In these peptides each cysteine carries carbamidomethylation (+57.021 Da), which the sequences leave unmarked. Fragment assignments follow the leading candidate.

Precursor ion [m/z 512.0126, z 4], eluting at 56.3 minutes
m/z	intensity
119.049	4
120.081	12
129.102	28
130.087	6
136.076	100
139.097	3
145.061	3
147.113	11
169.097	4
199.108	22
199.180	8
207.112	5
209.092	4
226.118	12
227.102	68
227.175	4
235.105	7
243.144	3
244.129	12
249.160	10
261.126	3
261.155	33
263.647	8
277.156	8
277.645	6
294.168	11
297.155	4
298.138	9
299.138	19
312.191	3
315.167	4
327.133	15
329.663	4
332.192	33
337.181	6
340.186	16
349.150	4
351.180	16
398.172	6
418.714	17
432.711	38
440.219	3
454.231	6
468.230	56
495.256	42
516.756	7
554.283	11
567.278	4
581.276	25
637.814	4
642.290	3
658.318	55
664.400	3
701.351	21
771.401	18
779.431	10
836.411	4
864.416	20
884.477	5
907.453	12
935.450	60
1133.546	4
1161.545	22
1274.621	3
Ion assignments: 147.113 is y1, 261.155 is y2, 332.192 is y3, 495.256 is y4, 658.318 is y5, 329.663 is y5^2+, 771.401 is y6, 294.168 is b2, 554.283 is b4, 277.645 is b4^2+, 701.351 is b5, 351.180 is b5^2+, 864.416 is b6, 432.711 is b6^2+, 935.450 is b7, 468.230 is b7^2+, 516.756 is b8^2+, 1161.545 is b9, 581.276 is b9^2+, 1274.621 is b10, 637.814 is b10^2+, 129.102 is y1-H2O, 130.087 is y1-NH3, 243.144 is y2-H2O, 244.129 is y2-NH3, 315.167 is y3-NH3, 907.453 is a7, 1133.546 is a9, 169.097 is internal-AP, 199.108 is internal-PE-CO, 199.180 is internal-LL-CO, 207.112 is internal-YA-CO, 209.092 is internal-PE-H2O, 227.102 is internal-PE, 227.175 is internal-LL, 235.105 is internal-YA, 249.160 is internal-LY-CO, 277.156 is internal-LY, 298.138 is internal-APE, 299.138 is internal-YY-CO, 327.133 is internal-YY, 340.186 is internal-PEL, 349.150 is internal-YAN, 398.172 is internal-YYA, 440.219 is internal-LYY, 642.290 is internal-PYFYA, 120.081 is imm(F), 136.076 is imm(Y)
Leading candidate: RHPYFYAPELLYYANK
Estimated confidence: 99%
Calculated monoisotopic mass: 2044.0207 Da | Mass error: +0.3 ppm | Share of listed intensity explained: 90% | Bonds covered: 13 of 15 | Source protein: Albumin (ALB, P02769) | Residues: 168-183 | Taxon: Bos taurus | Precursor neutral mass: 2044.021 Da

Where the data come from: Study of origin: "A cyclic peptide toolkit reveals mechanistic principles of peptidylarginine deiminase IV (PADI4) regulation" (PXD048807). The analysed material came from Mus musculus. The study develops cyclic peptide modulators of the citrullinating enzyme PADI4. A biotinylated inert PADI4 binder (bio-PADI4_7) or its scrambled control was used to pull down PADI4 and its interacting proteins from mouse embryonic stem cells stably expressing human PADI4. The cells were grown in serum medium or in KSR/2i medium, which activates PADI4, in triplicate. Conditions of this sample: strain: E14 mouse embryonic stem cells; material: cell lysate; genotype: stable expression of human PADI4; extract: cyclic peptide pull-down. Proteins were digested with trypsin. These are HCD spectra acquired on Q Exactive.